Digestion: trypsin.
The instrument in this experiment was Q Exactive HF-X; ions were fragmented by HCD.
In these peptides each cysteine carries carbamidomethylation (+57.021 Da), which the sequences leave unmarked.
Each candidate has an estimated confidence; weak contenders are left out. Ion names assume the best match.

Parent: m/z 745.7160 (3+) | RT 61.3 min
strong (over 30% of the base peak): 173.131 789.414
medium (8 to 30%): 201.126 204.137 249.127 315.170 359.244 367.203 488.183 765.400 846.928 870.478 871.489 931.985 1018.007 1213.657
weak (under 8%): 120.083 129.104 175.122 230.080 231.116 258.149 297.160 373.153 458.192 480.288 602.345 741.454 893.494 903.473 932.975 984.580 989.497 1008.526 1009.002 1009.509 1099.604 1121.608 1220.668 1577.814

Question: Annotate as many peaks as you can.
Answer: 175.122 [y1]; 359.244 [y3]; 765.400 [y7]; 893.494 [y8]; 1008.526 [y9]; 1121.608 [y10]; 1220.668 [y11]; 1577.814 [y14]; 789.414 [y14++]; 846.928 [y15++]; 903.473 [y16++]; 931.985 [y17++]; 989.497 [y18++]; 1018.007 [y19++]; 201.126 [b2]; 258.149 [b3]; 1009.002 [y19-H2O++]; 173.131 [a2]; 230.080 [int. GN(deam)G]; 1009.509 [y19-H2O++ iso1]

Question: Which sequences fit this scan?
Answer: SLGN(deam)GIDPMEVIDKYGADALR
Confidence: almost certain

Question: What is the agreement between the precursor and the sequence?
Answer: Against the calculated m/z of 745.7036, the error is +16.7 ppm.